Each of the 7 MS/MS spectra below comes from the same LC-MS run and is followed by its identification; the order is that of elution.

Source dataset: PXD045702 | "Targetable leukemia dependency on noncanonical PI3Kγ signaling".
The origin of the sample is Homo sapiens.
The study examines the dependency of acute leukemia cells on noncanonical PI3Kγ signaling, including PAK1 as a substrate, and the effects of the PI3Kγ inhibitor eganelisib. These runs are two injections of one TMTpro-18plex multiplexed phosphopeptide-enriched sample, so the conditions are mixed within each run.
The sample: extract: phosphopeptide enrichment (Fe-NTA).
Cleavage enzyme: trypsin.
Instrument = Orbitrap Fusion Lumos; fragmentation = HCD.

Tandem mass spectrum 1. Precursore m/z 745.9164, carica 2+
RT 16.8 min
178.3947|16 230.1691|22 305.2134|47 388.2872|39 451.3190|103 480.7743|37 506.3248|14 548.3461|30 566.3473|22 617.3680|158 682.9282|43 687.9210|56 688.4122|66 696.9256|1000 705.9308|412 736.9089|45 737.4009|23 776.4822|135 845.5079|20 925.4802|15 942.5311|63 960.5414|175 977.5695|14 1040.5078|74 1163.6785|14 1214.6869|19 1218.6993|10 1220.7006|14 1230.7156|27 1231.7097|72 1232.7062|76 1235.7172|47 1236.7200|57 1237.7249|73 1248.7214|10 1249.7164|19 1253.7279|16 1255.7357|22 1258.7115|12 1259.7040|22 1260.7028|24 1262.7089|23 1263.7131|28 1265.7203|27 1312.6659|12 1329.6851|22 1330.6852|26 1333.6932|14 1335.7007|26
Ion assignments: y1 = 451.3190 | y2 = 566.3473 | y4 = 776.4822 | b2 = 548.3461 | b5 = 925.4802 | b6 = 1040.5078 | y5-H3PO4 = 845.5079 | b3-H3PO4 = 617.3680 | b6-H3PO4 = 942.5311 | parent-H3PO4++ = 696.9256 | parent-H2O++ = 736.9089 | parent-NH3++ = 737.4009 | tag ion = 305.2134
Assignment: [+304.2071]-SRS[+79.9663]PLDK[+304.2071]
Probability: 0.95
Bond coverage: 4 of 6; Precursor neutral mass: 1489.818 Da

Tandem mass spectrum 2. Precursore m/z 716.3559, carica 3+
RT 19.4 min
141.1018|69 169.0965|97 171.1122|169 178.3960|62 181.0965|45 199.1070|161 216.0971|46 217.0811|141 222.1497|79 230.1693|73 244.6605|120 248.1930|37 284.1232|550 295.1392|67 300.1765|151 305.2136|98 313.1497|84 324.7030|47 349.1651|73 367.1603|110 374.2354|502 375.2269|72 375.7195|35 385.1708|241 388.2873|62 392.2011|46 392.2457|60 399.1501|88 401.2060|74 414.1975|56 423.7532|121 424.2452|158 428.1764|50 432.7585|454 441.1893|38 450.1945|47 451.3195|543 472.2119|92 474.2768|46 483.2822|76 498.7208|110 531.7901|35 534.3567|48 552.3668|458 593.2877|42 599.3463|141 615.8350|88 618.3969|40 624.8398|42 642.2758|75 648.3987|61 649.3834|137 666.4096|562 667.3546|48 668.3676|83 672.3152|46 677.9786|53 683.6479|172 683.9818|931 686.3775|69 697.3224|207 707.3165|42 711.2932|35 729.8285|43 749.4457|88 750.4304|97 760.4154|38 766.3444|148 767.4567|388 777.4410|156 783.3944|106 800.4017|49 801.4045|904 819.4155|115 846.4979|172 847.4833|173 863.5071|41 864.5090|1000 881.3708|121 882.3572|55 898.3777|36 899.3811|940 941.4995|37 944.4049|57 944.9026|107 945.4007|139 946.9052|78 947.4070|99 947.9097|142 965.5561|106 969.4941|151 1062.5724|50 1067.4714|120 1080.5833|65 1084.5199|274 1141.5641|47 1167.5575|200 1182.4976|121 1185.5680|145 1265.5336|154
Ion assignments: y1 = 451.3195 | y2 = 552.3668 | y3 = 666.4096 | y4 = 767.4567 | y5 = 864.5090 | y5++ = 432.7585 | y6 = 965.5561 | y6++ = 483.2822 | y7 = 1080.5833 | y9++ = 624.8398 | b1 = 472.2119 | b3 = 697.3224 | b5 = 899.3811 | b7 = 1067.4714 | b8 = 1182.4976 | y2-H2O = 534.3567 | y3-H2O = 648.3987 | y3-NH3 = 649.3834 | y3-H2O++ = 324.7030 | y4-H2O = 749.4457 | y4-NH3 = 750.4304 | y4-H2O++ = 375.2269 | y4-NH3++ = 375.7195 | y5-H2O = 846.4979 | y5-NH3 = 847.4833 | y5-H2O++ = 423.7532 | y5-NH3++ = 424.2452 | y6-H2O++ = 474.2768 | y7-H2O = 1062.5724 | y7-H2O++ = 531.7901 | y9-H2O++ = 615.8350 | b3-H3PO4 = 599.3463 | b4-H3PO4 = 686.3775 | b4-H2O = 766.3444 | b5-H3PO4 = 801.4045 | b5-H2O = 881.3708 | b5-NH3 = 882.3572 | b7-H3PO4 = 969.4941 | b8-H3PO4 = 1084.5199 | b9-H3PO4 = 1185.5680 | b9-H2O = 1265.5336 | internal-PA-CO = 141.1018 | internal-PA = 169.0965 | internal-TP-CO = 171.1122 | internal-TP-H2O = 181.0965 | internal-TP = 199.1070 | internal-QS = 216.0971 | internal-DT = 217.0811 | internal-DPA = 284.1232 | internal-PQS-H2O = 295.1392 | internal-PQS = 313.1497 | internal-PADT = 385.1708 | internal-DPAD = 399.1501 | internal-TPTN = 414.1975 | internal-PQSD = 428.1764 | tag ion = 305.2136
Assignment: [+304.2071]-S[+79.9663]PQSDPADTPTNTK[+304.2071]
Probability: 0.99
Bond coverage: 10 of 13; Precursor neutral mass: 2146.046 Da

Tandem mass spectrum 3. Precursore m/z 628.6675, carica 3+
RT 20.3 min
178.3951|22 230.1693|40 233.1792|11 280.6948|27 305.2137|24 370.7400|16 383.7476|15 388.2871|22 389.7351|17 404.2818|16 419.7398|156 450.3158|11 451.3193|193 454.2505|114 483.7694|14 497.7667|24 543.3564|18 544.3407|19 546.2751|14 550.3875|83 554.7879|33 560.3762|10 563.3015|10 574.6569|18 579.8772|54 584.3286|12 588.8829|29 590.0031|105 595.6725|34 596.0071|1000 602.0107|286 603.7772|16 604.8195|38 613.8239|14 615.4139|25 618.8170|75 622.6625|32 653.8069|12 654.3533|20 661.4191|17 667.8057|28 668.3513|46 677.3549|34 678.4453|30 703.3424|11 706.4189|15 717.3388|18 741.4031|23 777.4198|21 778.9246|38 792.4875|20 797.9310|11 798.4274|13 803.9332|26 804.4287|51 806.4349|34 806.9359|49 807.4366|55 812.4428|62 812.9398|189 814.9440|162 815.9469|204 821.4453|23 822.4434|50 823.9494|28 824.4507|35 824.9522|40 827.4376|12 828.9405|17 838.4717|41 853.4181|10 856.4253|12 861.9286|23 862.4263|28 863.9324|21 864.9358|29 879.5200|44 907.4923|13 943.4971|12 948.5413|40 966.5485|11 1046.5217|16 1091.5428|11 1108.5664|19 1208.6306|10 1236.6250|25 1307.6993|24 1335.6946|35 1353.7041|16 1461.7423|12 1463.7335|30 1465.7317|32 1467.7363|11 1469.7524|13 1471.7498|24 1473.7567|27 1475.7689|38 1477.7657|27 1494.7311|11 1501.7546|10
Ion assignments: y1 = 451.3193 | y2 = 550.3875 | y3 = 678.4453 | y4 = 792.4875 | y5 = 879.5200 | y6 = 1046.5217 | b1 = 404.2818 | b2++ = 280.6948 | b4 = 838.4717 | b4++ = 419.7398 | b7++ = 603.7772 | b8++ = 667.8057 | b9++ = 717.3388 | y3-NH3 = 661.4191 | y6-H3PO4 = 948.5413 | y8-H3PO4++ = 613.8239 | y8-H2O++ = 653.8069 | b2-NH3 = 543.3564 | b3-NH3 = 706.4189 | b4-NH3 = 821.4453 | b5-H3PO4 = 907.4923 | b5-H3PO4++ = 454.2505 | b6-H3PO4++ = 497.7667 | b7-H3PO4 = 1108.5664 | b7-H3PO4++ = 554.7879 | b8-H3PO4 = 1236.6250 | b8-H3PO4++ = 618.8170 | b9-H3PO4 = 1335.6946 | b9-H3PO4++ = 668.3513 | parent-H3PO4+++ = 596.0071 | parent-H2O+++ = 622.6625 | tag ion = 305.2137
Assignment: [+304.2071]-VRYDS[+79.9663]SNQVK[+304.2071]
Probability: 0.99
Bond coverage: 8 of 9; Precursor neutral mass: 1882.981 Da

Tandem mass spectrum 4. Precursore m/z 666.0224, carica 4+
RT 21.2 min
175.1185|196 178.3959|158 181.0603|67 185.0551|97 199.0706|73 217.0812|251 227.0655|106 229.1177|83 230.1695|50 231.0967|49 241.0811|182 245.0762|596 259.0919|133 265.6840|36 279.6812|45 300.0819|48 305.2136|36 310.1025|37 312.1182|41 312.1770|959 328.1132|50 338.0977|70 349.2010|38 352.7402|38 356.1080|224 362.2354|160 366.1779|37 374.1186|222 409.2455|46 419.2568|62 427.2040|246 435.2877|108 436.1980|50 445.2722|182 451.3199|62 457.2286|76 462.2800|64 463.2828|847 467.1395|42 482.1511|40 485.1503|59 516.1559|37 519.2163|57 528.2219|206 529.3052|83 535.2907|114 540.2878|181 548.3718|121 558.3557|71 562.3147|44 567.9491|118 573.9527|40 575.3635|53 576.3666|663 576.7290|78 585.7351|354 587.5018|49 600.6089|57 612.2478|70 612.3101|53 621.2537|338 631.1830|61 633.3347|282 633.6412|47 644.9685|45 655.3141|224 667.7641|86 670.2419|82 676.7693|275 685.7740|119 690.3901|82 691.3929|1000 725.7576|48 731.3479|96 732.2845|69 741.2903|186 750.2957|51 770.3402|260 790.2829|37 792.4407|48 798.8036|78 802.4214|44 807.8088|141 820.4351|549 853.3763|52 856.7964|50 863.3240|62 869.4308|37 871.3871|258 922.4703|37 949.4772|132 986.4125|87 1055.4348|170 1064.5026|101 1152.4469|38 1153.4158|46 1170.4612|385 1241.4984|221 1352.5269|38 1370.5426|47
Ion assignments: y1 = 175.1185 | y2 = 312.1770 | y3 = 427.2040 | y4 = 540.2878 | y5 = 655.3141 | y6 = 770.3402 | y7 = 871.3871 | y7++ = 436.1980 | y8 = 986.4125 | y9 = 1153.4158 | y11++ = 670.2419 | y14++ = 856.7964 | b1 = 362.2354 | b2 = 463.2828 | b3 = 576.3666 | b4 = 691.3929 | b5 = 820.4351 | b6 = 949.4772 | b7 = 1064.5026 | y7-H2O = 853.3763 | y9-H3PO4 = 1055.4348 | y9-H3PO4++ = 528.2219 | y10-H3PO4 = 1170.4612 | y10-H3PO4++ = 585.7351 | y11-H3PO4 = 1241.4984 | y11-H3PO4++ = 621.2537 | y12-H3PO4 = 1370.5426 | y12-H3PO4++ = 685.7740 | y12-H2O++ = 725.7576 | y13-H3PO4++ = 750.2957 | y13-H2O++ = 790.2829 | y14-H3PO4++ = 807.8088 | b2-H2O = 445.2722 | b3-H2O = 558.3557 | b5-H2O = 802.4214 | a2 = 435.2877 | a3 = 548.3718 | a5 = 792.4407 | internal-DT-H2O = 199.0706 | internal-DT = 217.0812 | internal-DE-H2O = 227.0655 | internal-LD = 229.1177 | internal-EE-CO = 231.0967 | internal-EE-H2O = 241.0811 | internal-DE = 245.0762 | internal-EE = 259.0919 | internal-DEE-H2O = 356.1080 | internal-IDH = 366.1779 | internal-DEE = 374.1186 | tag ion = 305.2136
Assignment: [+304.2071]-GTLDEEDEEADS[+79.9663]DTDDIDHR
Probability: 0.99
Bond coverage: 17 of 19; Precursor neutral mass: 2660.060 Da

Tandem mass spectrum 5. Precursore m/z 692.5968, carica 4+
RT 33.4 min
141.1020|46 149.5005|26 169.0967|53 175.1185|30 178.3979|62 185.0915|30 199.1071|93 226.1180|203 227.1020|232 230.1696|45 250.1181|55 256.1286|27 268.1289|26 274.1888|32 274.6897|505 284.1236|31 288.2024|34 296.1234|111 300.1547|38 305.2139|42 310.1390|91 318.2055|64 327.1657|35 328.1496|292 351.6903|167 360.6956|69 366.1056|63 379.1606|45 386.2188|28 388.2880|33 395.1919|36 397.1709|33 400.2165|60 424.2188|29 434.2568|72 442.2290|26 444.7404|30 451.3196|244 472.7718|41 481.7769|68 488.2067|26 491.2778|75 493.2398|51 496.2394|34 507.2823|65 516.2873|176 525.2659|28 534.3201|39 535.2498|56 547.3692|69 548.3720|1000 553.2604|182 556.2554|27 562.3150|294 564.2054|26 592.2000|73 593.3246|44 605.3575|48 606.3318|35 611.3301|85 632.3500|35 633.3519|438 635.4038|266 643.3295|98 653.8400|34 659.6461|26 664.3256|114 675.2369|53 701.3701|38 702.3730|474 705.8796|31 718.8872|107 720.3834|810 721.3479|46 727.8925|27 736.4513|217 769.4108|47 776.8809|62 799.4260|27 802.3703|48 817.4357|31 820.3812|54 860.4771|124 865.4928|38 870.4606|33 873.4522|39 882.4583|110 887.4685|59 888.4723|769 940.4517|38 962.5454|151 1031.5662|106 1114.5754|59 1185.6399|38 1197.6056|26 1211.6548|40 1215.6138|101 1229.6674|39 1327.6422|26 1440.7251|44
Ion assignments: y1 = 451.3196 | y2 = 548.3720 | y2++ = 274.6897 | y3 = 635.4038 | y3++ = 318.2055 | y4 = 736.4513 | y5 = 865.4928 | y6 = 962.5454 | y6++ = 481.7769 | y9 = 1327.6422 | y9++ = 664.3256 | y11++ = 776.8809 | y14++ = 940.4517 | b1 = 434.2568 | b2 = 491.2778 | b3 = 562.3150 | b4 = 633.3519 | b5 = 720.3834 | b6 = 817.4357 | b7 = 888.4723 | b9 = 1114.5754 | b10 = 1215.6138 | b12 = 1440.7251 | y6-H2O++ = 472.7718 | y7-H3PO4 = 1031.5662 | y7-H3PO4++ = 516.2873 | y9-H3PO4 = 1229.6674 | y11-H3PO4++ = 727.8925 | b5-H2O = 702.3730 | b6-H2O = 799.4260 | b7-H2O = 870.4606 | b10-H2O = 1197.6056 | a3 = 534.3201 | a4 = 605.3575 | a7 = 860.4771 | internal-PA-CO = 141.1020 | internal-PA = 169.0967 | internal-SP = 185.0915 | internal-TP = 199.1071 | internal-PQ = 226.1180 | internal-PE = 227.1020 | internal-ASP = 256.1286 | internal-PET-H2O = 310.1390 | internal-TPQ = 327.1657 | internal-PET = 328.1496 | internal-PTS[+79.9663] = 366.1056 | internal-PAPE = 395.1919 | internal-TPQP = 424.2188 | internal-PAPET = 496.2394 | internal-PETPQ = 553.2604 | internal-PTS[+79.9663]PE = 592.2000 | tag ion = 305.2139
Assignment: [+304.2071]-EGAASPAPETPQPTS[+79.9663]PETSPK[+304.2071]
Probability: 0.99
Bond coverage: 16 of 20; Precursor neutral mass: 2766.358 Da

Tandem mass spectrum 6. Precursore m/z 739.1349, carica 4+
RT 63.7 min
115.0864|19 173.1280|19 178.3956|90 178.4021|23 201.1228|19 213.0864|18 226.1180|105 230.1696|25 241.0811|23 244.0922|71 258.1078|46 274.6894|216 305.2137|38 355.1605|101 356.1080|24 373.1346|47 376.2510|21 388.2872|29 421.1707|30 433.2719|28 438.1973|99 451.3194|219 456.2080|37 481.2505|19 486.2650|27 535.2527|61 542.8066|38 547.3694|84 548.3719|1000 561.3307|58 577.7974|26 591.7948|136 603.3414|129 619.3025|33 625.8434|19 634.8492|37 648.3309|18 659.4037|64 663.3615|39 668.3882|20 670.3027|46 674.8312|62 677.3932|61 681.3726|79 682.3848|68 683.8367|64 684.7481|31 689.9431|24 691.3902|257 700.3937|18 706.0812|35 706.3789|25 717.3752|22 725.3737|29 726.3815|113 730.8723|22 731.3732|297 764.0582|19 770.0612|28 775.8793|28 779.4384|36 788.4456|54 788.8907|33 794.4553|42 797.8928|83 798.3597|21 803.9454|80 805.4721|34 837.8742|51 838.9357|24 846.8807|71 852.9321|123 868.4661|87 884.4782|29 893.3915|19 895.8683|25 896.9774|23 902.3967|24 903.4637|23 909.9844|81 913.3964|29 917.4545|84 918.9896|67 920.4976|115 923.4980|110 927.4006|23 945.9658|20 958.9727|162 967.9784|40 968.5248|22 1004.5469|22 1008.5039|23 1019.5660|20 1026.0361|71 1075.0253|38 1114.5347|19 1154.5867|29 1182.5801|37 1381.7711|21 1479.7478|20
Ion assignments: y1 = 451.3194 | y2 = 548.3719 | y2++ = 274.6894 | y4 = 805.4721 | y5 = 920.4976 | y6 = 1019.5660 | b1 = 376.2510 | b6 = 913.3964 | b7++ = 535.2527 | b8 = 1182.5801 | b8++ = 591.7948 | b10++ = 683.8367 | b11 = 1479.7478 | b13++ = 852.9321 | b14++ = 917.4545 | b15++ = 967.9784 | b17++ = 1075.0253 | y3-H2O = 659.4037 | y4-NH3 = 788.4456 | y5-NH3 = 903.4637 | b4-H3PO4 = 603.3414 | b5-H3PO4 = 700.3937 | b7-H3PO4++ = 486.2650 | b8-H3PO4++ = 542.8066 | b10-H3PO4++ = 634.8492 | b10-H2O++ = 674.8312 | b11-H3PO4 = 1381.7711 | b11-H3PO4++ = 691.3902 | b11-H2O++ = 731.3732 | b13-H3PO4++ = 803.9454 | b14-H3PO4++ = 868.4661 | b15-H3PO4++ = 918.9896 | b15-H2O++ = 958.9727 | b16-H3PO4++ = 968.5248 | b16-H2O++ = 1008.5039 | b17-H3PO4++ = 1026.0361 | b19-H3PO4++ = 1154.5867 | internal-SL-CO = 173.1280 | internal-SL = 201.1228 | internal-PD = 213.0864 | internal-PQ = 226.1180 | internal-DQ = 244.0922 | internal-QE = 258.1078 | internal-PQE = 355.1605 | internal-DQE = 373.1346 | internal-PQET = 456.2080 | internal-PQETVD = 670.3027 | tag ion = 305.2137
Assignment: [+304.2071]-ASAS[+79.9663]PDRIPSLPQETVDQEPK[+304.2071]
Probability: 0.85
Close rivals: [+304.2071]-AS[+79.9663]ASPDRIPSLPQETVDQEPK[+304.2071], 0.15
Bond coverage: 13 of 20; Precursor neutral mass: 2952.510 Da

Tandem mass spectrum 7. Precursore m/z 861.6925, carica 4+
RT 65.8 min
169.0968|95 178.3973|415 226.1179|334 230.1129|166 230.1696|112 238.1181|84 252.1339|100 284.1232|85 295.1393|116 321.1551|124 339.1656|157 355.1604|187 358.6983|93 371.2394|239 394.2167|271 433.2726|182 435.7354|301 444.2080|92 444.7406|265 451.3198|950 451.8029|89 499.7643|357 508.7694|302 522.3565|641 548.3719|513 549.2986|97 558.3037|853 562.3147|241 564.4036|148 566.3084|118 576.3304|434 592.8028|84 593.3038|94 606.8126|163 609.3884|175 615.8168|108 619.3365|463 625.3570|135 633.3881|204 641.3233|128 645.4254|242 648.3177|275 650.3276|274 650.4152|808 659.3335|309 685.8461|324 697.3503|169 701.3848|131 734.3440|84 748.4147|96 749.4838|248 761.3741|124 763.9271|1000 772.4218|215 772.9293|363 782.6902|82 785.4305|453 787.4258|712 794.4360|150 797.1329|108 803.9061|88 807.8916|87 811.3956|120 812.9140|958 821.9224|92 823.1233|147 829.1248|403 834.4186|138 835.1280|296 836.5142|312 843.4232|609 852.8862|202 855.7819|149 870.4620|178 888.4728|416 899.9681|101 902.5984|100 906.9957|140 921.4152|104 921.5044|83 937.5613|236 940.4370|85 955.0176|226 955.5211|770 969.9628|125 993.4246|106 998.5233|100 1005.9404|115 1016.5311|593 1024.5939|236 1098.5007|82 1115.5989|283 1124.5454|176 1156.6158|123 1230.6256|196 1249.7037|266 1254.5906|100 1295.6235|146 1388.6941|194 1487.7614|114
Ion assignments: y1 = 451.3198 | y2 = 522.3565 | y3 = 650.4152 | y4 = 749.4838 | y5 = 836.5142 | y6 = 937.5613 | y7 = 1024.5939 | y9 = 1249.7037 | y9++ = 625.3570 | y13++ = 843.4232 | y14++ = 899.9681 | b1 = 433.2726 | b2 = 562.3147 | b3 = 619.3365 | b5 = 787.4258 | b6 = 888.4728 | b7 = 1016.5311 | b8 = 1115.5989 | b9 = 1230.6256 | b11 = 1388.6941 | b12 = 1487.7614 | y3-NH3 = 633.3881 | y13-H3PO4++ = 794.4360 | y13-H2O++ = 834.4186 | b6-H2O = 870.4620 | b7-H2O = 998.5233 | internal-GPA = 226.1179 | internal-EGP = 284.1232 | internal-EGPA = 355.1604 | internal-TQVD = 444.2080
Assignment: [+304.2071]-QEGPATQVDSAVGTLPATS[+79.9663]PQSTSVQAK[+304.2071]
Probability: 0.90
Close rivals: [+304.2071]-QEGPATQVDSAVGTLPAT[+79.9663]SPQSTSVQAK[+304.2071], 0.10
Bond coverage: 20 of 27; Precursor neutral mass: 3442.741 Da